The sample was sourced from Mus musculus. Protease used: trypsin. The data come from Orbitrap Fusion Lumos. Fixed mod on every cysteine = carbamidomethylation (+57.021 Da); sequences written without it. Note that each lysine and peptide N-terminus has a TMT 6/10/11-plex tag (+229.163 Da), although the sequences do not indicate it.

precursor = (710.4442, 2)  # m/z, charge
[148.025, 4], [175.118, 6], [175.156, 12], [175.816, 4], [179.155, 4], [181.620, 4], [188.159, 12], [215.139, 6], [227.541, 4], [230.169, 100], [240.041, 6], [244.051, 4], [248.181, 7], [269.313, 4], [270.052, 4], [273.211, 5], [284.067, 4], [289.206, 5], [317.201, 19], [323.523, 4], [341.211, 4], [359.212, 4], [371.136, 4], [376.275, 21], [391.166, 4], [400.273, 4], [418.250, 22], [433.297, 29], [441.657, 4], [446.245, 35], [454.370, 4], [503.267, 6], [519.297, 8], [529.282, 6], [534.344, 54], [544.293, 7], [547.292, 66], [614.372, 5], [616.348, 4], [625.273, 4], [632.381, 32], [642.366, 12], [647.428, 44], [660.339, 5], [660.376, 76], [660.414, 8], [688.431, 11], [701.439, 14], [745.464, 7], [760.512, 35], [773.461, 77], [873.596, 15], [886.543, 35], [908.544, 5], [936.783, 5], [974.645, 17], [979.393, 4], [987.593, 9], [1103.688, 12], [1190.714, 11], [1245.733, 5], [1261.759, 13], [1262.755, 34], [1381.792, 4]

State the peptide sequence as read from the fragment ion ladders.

For precursor m/z 710.4442 and charge 2+: neutral mass 1418.874 Da.

y series | from C-terminus | start H2O + H+ (19.018):
y1 376.275: +357.257 = K(+229.16)
y2 433.297: +57.022 = G
y3 534.344: +101.047 = T
y4 647.428: +113.084 = L/I
y5 760.512: +113.084 = L/I
y6 873.596: +113.084 = L/I
y7 974.645: +101.049 = T
y8 1103.688: +129.043 = E
How far from the last y ion to MH+? 316.19 = S with the terminal +229.16

b series, read from the N-terminus, starting from a proton (1.007):
b1 317.201: +316.194 = S with the terminal +229.16
b2 446.245: +129.044 = E
b3 547.292: +101.047 = T
b4 660.376: +113.084 = L/I
b5 773.461: +113.085 = L/I
b6 886.543: +113.082 = L/I
b7 987.593: +101.050 = T
MH+ - H2O - last b ion: 414.28 = a mass that would fit G + K(+229.16)

The peptide matched here is SETIIITGK; its mass is calculated as 1418.875 Da. Caveat: nothing in these steps tells L from I.

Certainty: firm
What each peak is: 376.275 y1, 433.297 y2, 534.344 y3, 647.428 y4, 760.512 y5, 873.596 y6, 974.645 y7, 1103.688 y8, 317.201 b1, 446.245 b2, 547.292 b3, 660.376 b4, 773.461 b5, 886.543 b6, 987.593 b7, 529.282 b3-H2O, 642.366 b4-H2O, 289.206 a1, 418.250 a2, 519.297 a3, 632.381 a4, 745.464 a5, 701.439 precursor-H2O(2+), 215.139 internal TI, 230.169 cleaved tag